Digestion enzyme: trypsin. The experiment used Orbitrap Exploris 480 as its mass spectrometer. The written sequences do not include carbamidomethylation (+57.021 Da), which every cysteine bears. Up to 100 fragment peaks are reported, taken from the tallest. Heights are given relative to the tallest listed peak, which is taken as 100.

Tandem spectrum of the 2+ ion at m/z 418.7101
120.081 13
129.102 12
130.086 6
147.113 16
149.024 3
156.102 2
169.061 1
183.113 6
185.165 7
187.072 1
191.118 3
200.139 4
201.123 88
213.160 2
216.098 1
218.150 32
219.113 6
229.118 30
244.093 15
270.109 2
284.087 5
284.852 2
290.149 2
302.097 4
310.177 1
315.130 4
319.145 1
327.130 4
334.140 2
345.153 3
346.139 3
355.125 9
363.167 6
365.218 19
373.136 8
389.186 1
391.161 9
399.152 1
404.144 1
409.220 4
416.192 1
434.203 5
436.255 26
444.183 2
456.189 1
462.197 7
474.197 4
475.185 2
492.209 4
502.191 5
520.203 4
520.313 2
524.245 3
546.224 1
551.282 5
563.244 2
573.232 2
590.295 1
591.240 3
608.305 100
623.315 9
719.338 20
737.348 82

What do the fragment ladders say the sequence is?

The precursor, m/z 418.7101 with charge state 2+, has neutral mass 835.406 Da.

y ladder as read from the C-terminus, with water plus a proton (19.018) as the base:
y1 147.113: +128.095 = K
y2 218.150: +71.037 = A
y3 365.218: +147.068 = F
y4 436.255: +71.037 = A
y5 551.282: +115.027 = D
y6 608.305: +57.023 = G
y7 737.348: +129.043 = E
Last y ion to MH+: 99.06 = V

Calculated mass 835.408 Da; matched peptide VEGDAFAK.

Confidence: firm, 99%
Fragment annotation: y6 (608.305); a2 (201.123); y7 (737.348); y2 (218.150); b2 (229.118); y4 (436.255); y7-H2O (719.338); y3 (365.218); y1 (147.113); internal GDA (244.093); F immonium (120.081); y1-H2O (129.102); internal GDAF (391.161); internal EGDA (373.136); internal AF (219.113); y1-NH3 (130.086); y5 (551.282); internal EGD-H2O (284.087); internal EGD (302.097); y2-H2O (200.139); internal AF-CO (191.118); internal DAF (334.140); internal AFA (290.149); y6-H2O (590.295); internal EG-H2O (169.061); internal EG (187.072)